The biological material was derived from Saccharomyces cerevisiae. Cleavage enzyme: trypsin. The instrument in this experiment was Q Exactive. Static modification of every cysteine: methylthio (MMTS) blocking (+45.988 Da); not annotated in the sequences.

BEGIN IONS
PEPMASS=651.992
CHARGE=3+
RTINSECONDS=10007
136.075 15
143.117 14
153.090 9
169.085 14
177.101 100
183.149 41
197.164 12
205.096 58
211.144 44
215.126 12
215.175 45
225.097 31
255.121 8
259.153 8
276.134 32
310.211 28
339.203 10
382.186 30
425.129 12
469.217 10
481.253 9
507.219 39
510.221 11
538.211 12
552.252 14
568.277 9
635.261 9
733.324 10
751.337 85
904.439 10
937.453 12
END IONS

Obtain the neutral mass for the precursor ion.
M = (m/z − 1.00728) × 3 = 1952.954 Da.

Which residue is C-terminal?
Tyrosine (Y).

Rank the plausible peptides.
GFACIPLVGISVPFHSTY
Confidence: confident
Also possible: none found

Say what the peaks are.
136.075 imm. Y
177.101 a2
183.149 internal IP-28
205.096 b2
211.144 internal IP
225.097 internal HS
276.134 b3
310.211 internal PLV
382.186 internal PFH
425.129 b4
469.217 y8^2
481.253 internal VPFH
507.219 y4
510.221 a5
538.211 b5
635.261 b6
733.324 y6-18
751.337 y6
904.439 b9

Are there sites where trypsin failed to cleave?
The peptide contains none.

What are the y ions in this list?
y4, y6 and y8.

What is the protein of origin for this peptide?
Fatty acid synthase subunit beta (FAS1, P07149), residues 1963 to 1980.